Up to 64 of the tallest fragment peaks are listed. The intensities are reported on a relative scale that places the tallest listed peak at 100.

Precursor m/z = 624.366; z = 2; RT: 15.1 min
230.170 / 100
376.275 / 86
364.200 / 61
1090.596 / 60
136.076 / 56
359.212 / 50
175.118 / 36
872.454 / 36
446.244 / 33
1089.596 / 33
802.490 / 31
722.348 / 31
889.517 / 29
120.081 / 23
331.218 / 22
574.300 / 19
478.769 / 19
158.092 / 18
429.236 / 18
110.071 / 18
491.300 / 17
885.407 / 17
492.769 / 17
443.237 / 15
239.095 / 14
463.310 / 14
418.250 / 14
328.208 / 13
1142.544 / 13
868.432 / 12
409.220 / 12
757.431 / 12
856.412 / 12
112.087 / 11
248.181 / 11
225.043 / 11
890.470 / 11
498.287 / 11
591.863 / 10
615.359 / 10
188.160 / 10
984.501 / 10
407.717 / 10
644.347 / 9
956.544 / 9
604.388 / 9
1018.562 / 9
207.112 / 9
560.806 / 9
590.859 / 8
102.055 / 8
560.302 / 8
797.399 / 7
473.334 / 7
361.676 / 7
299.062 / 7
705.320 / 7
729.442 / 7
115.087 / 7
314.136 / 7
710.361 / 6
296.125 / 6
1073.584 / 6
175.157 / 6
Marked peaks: 376.28 = y1, 491.30 = y2, 604.39 = y3, 802.49 = y5, 889.52 = y6, 359.21 = b1, 446.24 = b2, 644.35 = b4, 757.43 = b5, 872.45 = b6, 331.22 = a1, 418.25 = a2, 615.36 = parent-H2O^2, 102.06 = imm E, 230.17 = cleaved tag
Possible identities: {"(+229.16)-ESPTLDK(+229.16)": "98%"}
Explained intensity: 38% | Bonds covered: 5 of 6 | Source protein: RAB3A interacting protein like 1 (RAB3IL1, A0A8V1A7C2) | Taxon: Gallus gallus | Measured neutral mass: 1246.717 Da

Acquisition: Organism(s): Gallus gallus. Sample details: strain: specific-pathogen-free chicken; material: bursa of Fabricius; fraction: 5. The sample was digested using trypsin. How were the spectra acquired? On Q Exactive Plus, using HCD.